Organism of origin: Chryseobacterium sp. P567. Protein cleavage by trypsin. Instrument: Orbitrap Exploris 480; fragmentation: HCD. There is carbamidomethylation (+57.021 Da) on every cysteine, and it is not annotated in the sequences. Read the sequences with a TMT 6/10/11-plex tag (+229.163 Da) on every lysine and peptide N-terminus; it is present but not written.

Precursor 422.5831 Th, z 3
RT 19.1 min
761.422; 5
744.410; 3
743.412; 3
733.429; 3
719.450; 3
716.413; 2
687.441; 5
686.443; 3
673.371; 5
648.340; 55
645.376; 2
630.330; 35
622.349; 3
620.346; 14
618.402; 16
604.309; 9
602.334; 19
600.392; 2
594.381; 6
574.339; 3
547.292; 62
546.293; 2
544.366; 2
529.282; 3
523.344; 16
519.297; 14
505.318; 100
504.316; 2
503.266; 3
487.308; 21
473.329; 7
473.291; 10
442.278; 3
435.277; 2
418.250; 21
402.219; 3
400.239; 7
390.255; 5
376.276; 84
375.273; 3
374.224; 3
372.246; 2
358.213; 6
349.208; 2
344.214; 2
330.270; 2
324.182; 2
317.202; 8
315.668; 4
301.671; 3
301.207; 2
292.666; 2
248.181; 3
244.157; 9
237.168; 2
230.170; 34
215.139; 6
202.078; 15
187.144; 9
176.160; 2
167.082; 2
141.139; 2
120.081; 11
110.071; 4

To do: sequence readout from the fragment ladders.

At charge 3+, a precursor m/z of 422.5831 gives a neutral mass of 1264.727 Da.

y ladder, read from the C-terminal end, beginning with water plus a proton (19.018):
y1 376.276: +357.258 = K(+229.16)
y2 505.318: +129.042 = E
y3 618.402: +113.084 = L/I
y4 719.450: +101.048 = T
From the last y ion up to MH+: 546.28 = a gap that may be M + W, after taking off the terminal +229.16 (this step gives no order)

b ions: N-terminus first, starting mass one proton (1.007):
b1 317.202: +316.195 = S with the terminal +229.16
b2 418.250: +101.048 = T
b3 547.292: +129.042 = E
b4 648.340: +101.048 = T
b5 761.422: +113.082 = L/I
Gap between the last b ion and the whole peptide (MH+, less water): 486.30 = a gap that may be E + K(+229.16) (this step gives no order)

Matched to STETLEK, 1264.728 Da calc. Caveat: nothing in these steps tells L from I.

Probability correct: 99%
Peaks accounted for:
y2	505.318
y1	376.276
b3	547.292
b4	648.340
b4-H2O	630.330
whole tag	230.170
y2-H2O	487.308
b2	418.250
y3	618.402
a4	620.346
a3	519.297
internal-TL-CO	187.144
y2-H2O²⁺	244.157
b1	317.202
b2-H2O	400.239
internal-TL	215.139
b5	761.422
a2	390.255
a5	733.429
y4	719.450
b3-H2O	529.282
b5-H2O	743.412
y3-H2O	600.392